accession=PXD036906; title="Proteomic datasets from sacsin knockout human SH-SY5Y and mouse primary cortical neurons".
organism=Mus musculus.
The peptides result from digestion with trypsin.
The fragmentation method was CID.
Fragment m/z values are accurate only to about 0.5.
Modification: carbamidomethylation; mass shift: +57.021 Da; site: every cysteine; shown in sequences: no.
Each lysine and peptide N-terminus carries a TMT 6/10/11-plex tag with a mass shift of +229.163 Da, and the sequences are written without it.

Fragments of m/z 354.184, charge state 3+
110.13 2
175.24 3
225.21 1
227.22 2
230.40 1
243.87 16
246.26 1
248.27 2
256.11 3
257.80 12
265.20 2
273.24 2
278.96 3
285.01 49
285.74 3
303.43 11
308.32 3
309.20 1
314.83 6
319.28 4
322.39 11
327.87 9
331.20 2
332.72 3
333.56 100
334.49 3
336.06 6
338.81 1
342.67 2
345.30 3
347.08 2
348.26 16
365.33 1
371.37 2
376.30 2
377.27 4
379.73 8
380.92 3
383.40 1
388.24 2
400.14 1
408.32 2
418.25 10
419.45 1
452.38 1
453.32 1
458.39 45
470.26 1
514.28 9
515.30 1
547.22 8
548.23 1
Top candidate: FHEDGAR, high, 99%
Modifications: only the fixed ones; Molecular formula: C43[13C]4H70N13[15N]O14; Intensity explained: 37%; Protein's organism: Mus musculus; Neutral mass: 1059.530 Da; Order not fixed by the main ion series: G5-A6
Peak assignments: 175.24 = y1, 257.80 = b2(2+), 285.01 = y3-H2O, 303.43 = y3, 322.39 = b3(2+), 348.26 = precursor-H2O(3+), 377.27 = b1, 379.73 = b4(2+), 418.25 = y4, 419.45 = y4 13C, 514.28 = b2, 515.30 = b2 13C, 547.22 = y5, 548.23 = y5 13C